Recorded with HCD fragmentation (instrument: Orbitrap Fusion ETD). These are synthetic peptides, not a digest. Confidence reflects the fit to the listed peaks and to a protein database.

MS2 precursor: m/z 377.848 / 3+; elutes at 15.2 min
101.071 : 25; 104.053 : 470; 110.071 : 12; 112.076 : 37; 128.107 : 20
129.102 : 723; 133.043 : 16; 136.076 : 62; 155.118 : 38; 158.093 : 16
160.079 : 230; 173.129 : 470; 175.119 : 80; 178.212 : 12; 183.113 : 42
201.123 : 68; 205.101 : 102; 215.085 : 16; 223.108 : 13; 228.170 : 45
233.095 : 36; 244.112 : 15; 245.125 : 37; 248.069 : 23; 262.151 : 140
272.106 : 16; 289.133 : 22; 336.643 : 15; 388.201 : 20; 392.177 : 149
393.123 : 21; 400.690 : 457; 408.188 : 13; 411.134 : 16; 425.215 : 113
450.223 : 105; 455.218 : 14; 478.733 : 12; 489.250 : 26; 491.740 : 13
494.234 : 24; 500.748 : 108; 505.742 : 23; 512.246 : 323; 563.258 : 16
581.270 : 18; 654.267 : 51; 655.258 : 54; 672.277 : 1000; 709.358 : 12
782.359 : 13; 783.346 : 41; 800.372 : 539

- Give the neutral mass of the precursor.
  1130.522 Da, the result of (m/z minus 1.00728) times 3.

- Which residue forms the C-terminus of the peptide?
  Arginine (R).

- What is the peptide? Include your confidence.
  {"MTVKC(cam)SYSR": "almost certain, 99%"}

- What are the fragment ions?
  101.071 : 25 unassigned; 104.053 : 470 M immonium; 110.071 : 12 unassigned; 112.076 : 37 unassigned; 128.107 : 20 unassigned
129.102 : 723 unassigned; 133.043 : 16 C(cam) immonium; 136.076 : 62 Y immonium; 155.118 : 38 unassigned; 158.093 : 16 y1-NH3
160.079 : 230 unassigned; 173.129 : 470 int TV-CO; 175.119 : 80 y1; 178.212 : 12 unassigned; 183.113 : 42 int TV-H2O
201.123 : 68 int TV; 205.101 : 102 a2; 215.085 : 16 b2-H2O; 223.108 : 13 unassigned; 228.170 : 45 int VK
233.095 : 36 b2; 244.112 : 15 unassigned; 245.125 : 37 y2-NH3; 248.069 : 23 int C(cam)S; 262.151 : 140 y2
272.106 : 16 unassigned; 289.133 : 22 int KC(cam); 336.643 : 15 y5²⁺; 388.201 : 20 int VKC(cam); 392.177 : 149 y6-NH3²⁺
393.123 : 21 int C(cam)SY-H2O; 400.690 : 457 y6²⁺; 408.188 : 13 y3-NH3; 411.134 : 16 int C(cam)SY; 425.215 : 113 y3
450.223 : 105 y7²⁺; 455.218 : 14 unassigned; 478.733 : 12 unassigned; 489.250 : 26 int TVKC(cam); 491.740 : 13 y8-H2O²⁺
494.234 : 24 y4-H2O; 500.748 : 108 y8²⁺; 505.742 : 23 unassigned; 512.246 : 323 y4; 563.258 : 16 unassigned
581.270 : 18 unassigned; 654.267 : 51 y5-H2O; 655.258 : 54 unassigned; 672.277 : 1000 y5; 709.358 : 12 unassigned
782.359 : 13 y6-H2O; 783.346 : 41 y6-NH3; 800.372 : 539 y6

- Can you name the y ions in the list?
  y1, y2, y3, y4, y5, y6, y7 and y8.

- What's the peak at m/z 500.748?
  The peak at m/z 500.748 is y8²⁺: the last 8 residues (TVKCSYSR), charge 2+.

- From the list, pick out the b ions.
  b2.

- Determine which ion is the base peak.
  What appears at m/z 672.277 is y5, namely the last 5 residues (CSYSR), charge 1+.